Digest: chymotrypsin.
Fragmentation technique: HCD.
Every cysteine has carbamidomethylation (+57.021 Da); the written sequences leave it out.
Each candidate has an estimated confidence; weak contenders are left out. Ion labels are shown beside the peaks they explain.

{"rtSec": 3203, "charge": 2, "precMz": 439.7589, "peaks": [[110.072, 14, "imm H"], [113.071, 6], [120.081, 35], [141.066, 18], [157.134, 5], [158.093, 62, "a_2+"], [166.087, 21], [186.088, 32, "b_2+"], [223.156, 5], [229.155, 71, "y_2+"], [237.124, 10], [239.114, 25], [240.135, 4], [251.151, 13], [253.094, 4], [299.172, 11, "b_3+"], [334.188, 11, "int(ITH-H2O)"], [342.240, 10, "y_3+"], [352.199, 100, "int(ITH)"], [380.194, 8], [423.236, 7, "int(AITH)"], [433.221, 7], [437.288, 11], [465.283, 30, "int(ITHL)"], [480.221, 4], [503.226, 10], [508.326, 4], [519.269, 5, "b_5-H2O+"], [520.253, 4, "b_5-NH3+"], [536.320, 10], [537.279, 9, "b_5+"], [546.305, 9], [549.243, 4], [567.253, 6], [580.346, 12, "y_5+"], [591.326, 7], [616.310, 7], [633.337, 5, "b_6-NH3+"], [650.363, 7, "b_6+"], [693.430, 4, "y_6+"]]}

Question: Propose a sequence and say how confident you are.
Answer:
1. NAITHLPL (confidence 95%)

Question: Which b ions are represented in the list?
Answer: b2, b3, b5 and b6.

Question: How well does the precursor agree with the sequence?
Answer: A theoretical m/z of 439.7584 puts the error at +1.2 ppm.